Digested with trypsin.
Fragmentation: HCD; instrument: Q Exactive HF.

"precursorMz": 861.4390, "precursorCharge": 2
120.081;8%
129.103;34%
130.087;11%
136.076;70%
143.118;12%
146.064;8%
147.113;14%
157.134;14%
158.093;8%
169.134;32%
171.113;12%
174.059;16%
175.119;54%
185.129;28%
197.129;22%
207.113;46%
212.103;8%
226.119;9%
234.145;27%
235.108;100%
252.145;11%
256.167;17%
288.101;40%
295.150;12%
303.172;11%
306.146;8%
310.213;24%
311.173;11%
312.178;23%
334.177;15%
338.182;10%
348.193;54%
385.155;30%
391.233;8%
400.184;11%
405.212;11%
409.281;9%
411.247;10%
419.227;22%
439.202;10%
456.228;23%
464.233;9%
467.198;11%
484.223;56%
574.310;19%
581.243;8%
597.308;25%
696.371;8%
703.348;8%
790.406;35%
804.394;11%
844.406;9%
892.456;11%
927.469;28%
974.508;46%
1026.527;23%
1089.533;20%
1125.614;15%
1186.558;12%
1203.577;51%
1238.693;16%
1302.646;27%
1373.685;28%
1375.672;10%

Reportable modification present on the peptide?
The answer is yes: acetylation on the N-terminus.

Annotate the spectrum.
y1-H2O+ = 129.103, y1-NH3+ = 130.087, a1+ = 146.064, y1+ = 147.113, b1+ = 174.059, y2+ = 234.145, b2+ = 288.101, PVL internal = 310.213, NPV internal = 311.173, b3+ = 385.155, PVLV internal = 409.281, a4+ = 456.228, y10++ = 464.233, b4-NH3+ = 467.198, b4+ = 484.223, b5+ = 597.308, b6+ = 696.371, y9+ = 790.406, y10+ = 927.469, y11+ = 1026.527, y12+ = 1125.614, y13+ = 1238.693, b14+ = 1375.672

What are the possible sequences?
1. [Acetyl]-MNPVLVVHGGGASNISK | 0.90
Further peaks fit a co-eluting peptide: YAIAVNDLGTEYVHR, 2+, precursor 860.93. Ions: y1+ = 175.119, b2+ = 235.108, y2+ = 312.178, b3+ = 348.193, y3+ = 411.247, b4+ = 419.227, y4+ = 574.310, y8+ = 974.508, y9+ = 1089.533, y10+ = 1203.577, y11+ = 1302.646, y12+ = 1373.685